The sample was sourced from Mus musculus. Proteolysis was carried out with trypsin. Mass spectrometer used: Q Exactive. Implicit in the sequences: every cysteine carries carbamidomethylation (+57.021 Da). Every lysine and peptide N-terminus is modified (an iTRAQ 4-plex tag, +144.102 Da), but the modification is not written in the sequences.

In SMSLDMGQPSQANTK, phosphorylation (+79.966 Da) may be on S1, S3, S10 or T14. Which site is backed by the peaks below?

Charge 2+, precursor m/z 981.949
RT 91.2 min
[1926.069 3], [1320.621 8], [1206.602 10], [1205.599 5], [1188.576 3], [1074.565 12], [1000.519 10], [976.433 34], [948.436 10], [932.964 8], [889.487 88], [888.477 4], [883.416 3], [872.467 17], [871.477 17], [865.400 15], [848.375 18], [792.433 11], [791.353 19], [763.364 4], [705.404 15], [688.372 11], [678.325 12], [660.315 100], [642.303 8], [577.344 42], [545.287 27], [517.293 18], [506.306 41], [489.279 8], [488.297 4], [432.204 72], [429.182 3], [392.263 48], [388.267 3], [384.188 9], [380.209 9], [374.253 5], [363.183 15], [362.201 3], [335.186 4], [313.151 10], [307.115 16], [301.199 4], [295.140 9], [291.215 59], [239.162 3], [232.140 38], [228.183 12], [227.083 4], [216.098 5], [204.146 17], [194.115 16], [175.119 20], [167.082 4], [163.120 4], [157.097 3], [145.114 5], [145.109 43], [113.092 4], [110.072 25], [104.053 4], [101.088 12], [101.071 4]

S3 is the site: SMS[Phospho]LDMGQPSQANTK. b1 at 232.140 and b2 at 363.183 can be matched with the modification on S3, but not with it on S1. A modification at S3 accounts for y6 at 792.433, y7 at 889.487 and y9 at 1074.565, whereas one at S10 does not. Fits S3, not T14: y2 at 392.263, y4 at 577.344 and y7 at 889.487.

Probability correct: 0.99
Peak annotations: y1 = 291.215 | y2 = 392.263 | y3 = 506.306 | y4 = 577.344 | y5 = 705.404 | y6 = 792.433 | y7 = 889.487 | y9 = 1074.565 | y10 = 1205.599 | y11 = 1320.621 | b1 = 232.140 | b2 = 363.183 | y2-H2O = 374.253 | y3-H2O = 488.297 | y3-NH3 = 489.279 | y5-NH3 = 688.372 | y7-H2O = 871.477 | y7-NH3 = 872.467 | y8-NH3 = 1000.519 | y10-NH3 = 1188.576 | b3-H3PO4 = 432.204 | b4-H3PO4 = 545.287 | b5-H3PO4 = 660.315 | b6-H3PO4 = 791.353 | b7-H3PO4 = 848.375 | b8-H3PO4 = 976.433 | a1 = 204.146 | a2 = 335.186 | precursor-H3PO4 2+ = 932.964 | int SQ = 216.098 | int QPS-H2O = 295.140 | int QPS = 313.151 | int PSQA = 384.188 | Imm-Q = 101.071 | Imm-M = 104.053 | whole tag = 145.109